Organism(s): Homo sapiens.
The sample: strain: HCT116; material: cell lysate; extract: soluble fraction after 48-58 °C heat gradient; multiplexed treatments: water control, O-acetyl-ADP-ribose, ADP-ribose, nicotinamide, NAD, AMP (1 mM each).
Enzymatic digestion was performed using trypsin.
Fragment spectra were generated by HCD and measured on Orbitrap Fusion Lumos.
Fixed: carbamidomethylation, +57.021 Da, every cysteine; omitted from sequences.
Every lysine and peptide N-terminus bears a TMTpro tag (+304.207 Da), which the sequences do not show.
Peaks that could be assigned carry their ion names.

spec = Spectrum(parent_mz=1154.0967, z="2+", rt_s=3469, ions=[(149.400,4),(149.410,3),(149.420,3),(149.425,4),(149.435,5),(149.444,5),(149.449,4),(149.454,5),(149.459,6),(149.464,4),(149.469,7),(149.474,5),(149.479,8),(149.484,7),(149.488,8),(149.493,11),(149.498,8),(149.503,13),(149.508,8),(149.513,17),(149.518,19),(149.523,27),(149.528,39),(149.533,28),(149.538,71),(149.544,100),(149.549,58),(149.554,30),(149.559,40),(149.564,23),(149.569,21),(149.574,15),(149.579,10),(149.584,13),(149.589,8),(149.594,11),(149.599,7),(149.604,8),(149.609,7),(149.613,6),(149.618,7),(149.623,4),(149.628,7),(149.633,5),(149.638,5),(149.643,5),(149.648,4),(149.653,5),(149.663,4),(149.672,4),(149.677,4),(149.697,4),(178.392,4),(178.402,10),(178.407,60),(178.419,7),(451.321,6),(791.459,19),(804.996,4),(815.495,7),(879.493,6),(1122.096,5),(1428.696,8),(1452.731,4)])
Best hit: no confident match
Neutral mass: 2306.179 Da